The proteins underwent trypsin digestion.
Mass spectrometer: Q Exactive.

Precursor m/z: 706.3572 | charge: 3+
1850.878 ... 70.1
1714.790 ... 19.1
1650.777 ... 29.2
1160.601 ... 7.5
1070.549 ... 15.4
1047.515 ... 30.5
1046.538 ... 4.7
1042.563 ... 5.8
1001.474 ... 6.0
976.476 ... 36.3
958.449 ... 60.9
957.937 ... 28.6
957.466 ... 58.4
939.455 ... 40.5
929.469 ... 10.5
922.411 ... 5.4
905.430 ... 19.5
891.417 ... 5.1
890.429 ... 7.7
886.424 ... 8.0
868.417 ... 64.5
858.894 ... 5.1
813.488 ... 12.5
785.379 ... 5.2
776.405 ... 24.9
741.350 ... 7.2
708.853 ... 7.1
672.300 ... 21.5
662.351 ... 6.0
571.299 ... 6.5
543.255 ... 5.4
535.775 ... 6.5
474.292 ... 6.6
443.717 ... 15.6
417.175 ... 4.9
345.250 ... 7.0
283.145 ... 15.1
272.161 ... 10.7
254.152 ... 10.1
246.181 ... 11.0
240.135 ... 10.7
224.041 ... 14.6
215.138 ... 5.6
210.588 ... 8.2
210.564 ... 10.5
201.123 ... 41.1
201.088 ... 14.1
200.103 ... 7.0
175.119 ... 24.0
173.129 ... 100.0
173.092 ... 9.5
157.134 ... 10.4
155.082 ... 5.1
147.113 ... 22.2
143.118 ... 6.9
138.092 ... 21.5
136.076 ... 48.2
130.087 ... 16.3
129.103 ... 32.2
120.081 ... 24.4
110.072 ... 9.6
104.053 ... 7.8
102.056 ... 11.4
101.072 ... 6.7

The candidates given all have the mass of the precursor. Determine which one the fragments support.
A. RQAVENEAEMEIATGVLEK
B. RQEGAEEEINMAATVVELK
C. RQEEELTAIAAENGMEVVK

(C)
Ion matches (b and y): 1 for A, 1 for B and 20 for C.

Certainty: 99%
Peaks accounted for:
147.113  y1
246.181  y2
345.250  y3
173.129  y3 2+
474.292  y4
662.351  y6
776.405  y7
905.430  y8
976.476  y9
1047.515  y10
1160.601  y11
543.255  b4
672.300  b5
785.379  b6
886.424  b7
443.717  b7 2+
957.466  b8
1070.549  b9
535.775  b9 2+
571.299  b10 2+
129.103  y1-H2O
130.087  y1-NH3
868.417  b7-H2O
939.455  b8-H2O
929.469  a8
155.082  internal TA-H2O
173.092  internal TA
201.088  internal AE
215.138  internal LT
101.072  immonium Q
102.056  immonium E
104.053  immonium M